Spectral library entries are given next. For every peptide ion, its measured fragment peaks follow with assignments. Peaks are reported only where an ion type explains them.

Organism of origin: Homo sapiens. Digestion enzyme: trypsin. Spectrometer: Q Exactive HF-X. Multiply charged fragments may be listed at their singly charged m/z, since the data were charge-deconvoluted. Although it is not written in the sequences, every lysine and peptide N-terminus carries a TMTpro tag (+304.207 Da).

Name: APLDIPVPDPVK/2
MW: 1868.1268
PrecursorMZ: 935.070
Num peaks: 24
169.13 52 internal-PV-CO
197.13 53 internal-PV
211.14 34 internal-PL
213.09 35 internal-PD
305.21 172 whole tag
326.17 178 internal-PLD
348.26 180 a(1)
376.25 718 b(1)
409.21 48 internal-PVPD
439.26 70 internal-PLDI
451.32 487 y(1)
536.31 33 internal-PLDIP
586.39 72 b(3)
647.44 999 y(3)
701.42 700 b(4)
814.50 265 b(5)
859.52 477 y(5)
911.55 46 b(6)
1010.62 104 b(7)
1055.64 188 y(7)
1168.73 58 y(8)
1222.70 35 b(9)
1493.89 34 y(11)
1869.14 45 p
Match probability: 99%

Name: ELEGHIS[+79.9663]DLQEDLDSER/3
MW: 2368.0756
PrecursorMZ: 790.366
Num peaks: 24
110.07 999 H immonium
167.09 77 internal-GH-CO
175.12 252 y(1)
195.09 68 internal-GH
305.21 178 whole tag
391.19 300 y(3)
406.26 58 a(1)
434.26 184 b(1)
547.34 69 b(2)
619.30 250 y(5)
676.38 182 b(3)
733.40 502 b(4)
734.33 58 y(6)
842.47 435 a(5)
863.37 150 y(7)
870.46 321 b(5)
974.41 50 y(8)-NH3
991.43 66 y(8)
1052.57 103 b(7)-H3PO4
1104.51 156 y(9)
1167.60 303 b(8)-H3PO4
1219.54 125 y(10)
1288.57 189 y(11)-H3PO4
1401.64 207 y(12)-H3PO4
Match probability: 99%

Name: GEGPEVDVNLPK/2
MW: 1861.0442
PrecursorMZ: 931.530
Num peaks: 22
305.21 166 whole tag
362.24 74 b(1)
451.32 229 y(1)
463.28 46 a(2)
491.28 179 b(2)
548.30 125 b(3)
548.37 999 y(2)
661.46 104 y(3)
746.40 37 a(5)
774.40 206 b(5)
775.50 93 y(4)
845.47 49 a(6)
873.46 139 b(6)
874.57 96 y(5)
988.49 405 b(7)
989.59 55 y(6)
1087.56 132 b(8)
1183.59 31 b(9)-H2O
1201.60 329 b(9)
1286.69 63 a(10)
1314.68 178 b(10)
1862.05 252 p
Match probability: 99%

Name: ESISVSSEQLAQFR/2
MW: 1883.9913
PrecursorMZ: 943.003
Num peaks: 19
120.08 57 F immonium
158.09 55 y(1)-NH3
175.12 200 y(1)
305.21 164 whole tag
406.26 68 a(1)
434.26 239 b(1)
521.29 195 b(2)
634.37 142 b(3)
721.41 128 b(4)
762.43 163 y(6)
820.48 79 b(5)
907.51 51 b(6)
1065.53 152 y(9)
1123.58 54 b(8)
1164.60 76 y(10)
1251.63 266 b(9)
1364.72 130 b(10)
1451.75 270 y(13)
1885.00 999 p
Match probability: 99%

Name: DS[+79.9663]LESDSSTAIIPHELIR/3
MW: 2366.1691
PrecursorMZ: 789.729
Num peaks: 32
110.07 47 H immonium
175.12 105 y(1)
203.07 80 internal-SD
235.12 125 internal-PH
272.09 47 internal-SDS-H2O
290.10 56 internal-SDS
364.16 53 internal-PHE
401.29 73 y(3)
420.24 59 b(1)
477.25 75 internal-IPHE
489.26 77 b(2)-H3PO4
530.33 89 y(4)
590.33 51 internal-PHELI
602.35 263 b(3)-H3PO4
667.39 177 y(5)
731.39 215 b(4)-H3PO4
747.41 51 y(6)-NH3
764.44 999 y(6)
818.42 49 b(5)-H3PO4
829.37 266 b(4)
877.53 255 y(7)
898.39 50 b(5)-H2O
933.45 124 b(6)-H3PO4
990.61 207 y(8)
1020.48 76 b(7)-H3PO4
1031.43 97 b(6)
1061.65 152 y(9)
1100.45 41 b(7)-H2O
1118.46 185 b(7)
1162.70 73 y(10)
1249.73 47 y(11)
1279.60 43 b(10)-H3PO4
Match probability: 99%